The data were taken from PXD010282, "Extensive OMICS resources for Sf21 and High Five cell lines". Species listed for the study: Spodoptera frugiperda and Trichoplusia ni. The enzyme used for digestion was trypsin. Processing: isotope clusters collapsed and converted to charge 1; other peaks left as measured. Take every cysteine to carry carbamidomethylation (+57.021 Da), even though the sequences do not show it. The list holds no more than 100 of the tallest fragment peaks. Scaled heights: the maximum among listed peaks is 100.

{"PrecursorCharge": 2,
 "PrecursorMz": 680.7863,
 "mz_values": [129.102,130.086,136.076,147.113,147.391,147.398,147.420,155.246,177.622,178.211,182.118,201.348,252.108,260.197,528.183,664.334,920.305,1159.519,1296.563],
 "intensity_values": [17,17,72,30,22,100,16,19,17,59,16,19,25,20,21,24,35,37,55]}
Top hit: HNM(+15.99)ECYSYIK
Conf.: fairly confident, 90%
Lower-ranked matches: nothing close
Molecular formula: C58H85N15O19S2
Theoretical neutral mass: 1359.5588 Da
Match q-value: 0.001
Taxon: Trichoplusia ni
Measured neutral mass: 1359.558 Da
Peak annotations: y1 147.113, y2 260.197, b2 252.108, b4 528.183, y1-H2O 129.102, y1-NH3 130.086, b7-H2O 920.305, imm. Y 136.076